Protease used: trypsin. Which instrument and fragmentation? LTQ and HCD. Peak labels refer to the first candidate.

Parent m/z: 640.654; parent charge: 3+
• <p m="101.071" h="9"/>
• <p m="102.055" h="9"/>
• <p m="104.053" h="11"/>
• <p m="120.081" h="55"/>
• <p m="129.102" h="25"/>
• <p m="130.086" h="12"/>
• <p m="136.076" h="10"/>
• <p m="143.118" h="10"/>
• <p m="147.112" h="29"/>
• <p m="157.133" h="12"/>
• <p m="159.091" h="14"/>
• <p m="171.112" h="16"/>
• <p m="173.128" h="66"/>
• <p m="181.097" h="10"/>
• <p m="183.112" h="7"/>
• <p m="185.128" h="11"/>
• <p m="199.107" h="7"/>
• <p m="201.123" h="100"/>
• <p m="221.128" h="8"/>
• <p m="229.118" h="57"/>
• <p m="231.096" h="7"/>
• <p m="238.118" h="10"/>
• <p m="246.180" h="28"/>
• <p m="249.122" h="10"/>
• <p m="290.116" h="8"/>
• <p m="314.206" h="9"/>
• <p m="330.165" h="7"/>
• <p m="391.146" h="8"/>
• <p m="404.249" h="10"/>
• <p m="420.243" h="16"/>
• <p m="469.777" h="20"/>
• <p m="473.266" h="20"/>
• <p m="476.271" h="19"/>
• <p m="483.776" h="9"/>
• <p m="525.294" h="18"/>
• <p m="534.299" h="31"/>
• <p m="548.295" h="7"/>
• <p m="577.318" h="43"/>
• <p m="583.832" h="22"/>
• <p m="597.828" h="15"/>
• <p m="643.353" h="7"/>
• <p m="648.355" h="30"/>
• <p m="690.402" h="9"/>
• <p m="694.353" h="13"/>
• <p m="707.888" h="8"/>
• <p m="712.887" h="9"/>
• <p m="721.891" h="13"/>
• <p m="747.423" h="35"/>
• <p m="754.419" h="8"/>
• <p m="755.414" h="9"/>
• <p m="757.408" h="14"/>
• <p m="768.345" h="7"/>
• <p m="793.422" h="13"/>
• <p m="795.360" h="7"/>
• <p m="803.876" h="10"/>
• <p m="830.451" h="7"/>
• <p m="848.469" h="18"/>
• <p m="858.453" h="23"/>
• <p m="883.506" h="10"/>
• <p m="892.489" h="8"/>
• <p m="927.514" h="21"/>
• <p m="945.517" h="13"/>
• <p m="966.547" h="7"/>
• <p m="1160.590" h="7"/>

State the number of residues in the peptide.
Residue count: 17.

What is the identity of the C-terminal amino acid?
Lysine, written K.

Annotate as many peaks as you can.
147.112 → y1
246.180 → y2
404.249 → y4
754.419 → y7
1160.590 → y10
803.876 → y14++
201.123 → b2
314.206 → b3
129.102 → y1-H2O
130.086 → y1-NH3
795.360 → y14-NH3++
183.112 → b2-H2O
173.128 → a2
120.081 → immonium F

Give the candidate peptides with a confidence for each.
SLIANTC[Carbamidomethyl]C[Carbamidomethyl]FVNHVTGVK, secure

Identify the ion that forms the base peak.
The peak at m/z 201.123 is the ion b2, which here means the first 2 residues (SL), charge 1+.

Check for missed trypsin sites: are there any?
Count: 0.

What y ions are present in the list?
y1, y2, y4, y7, y10 and y14.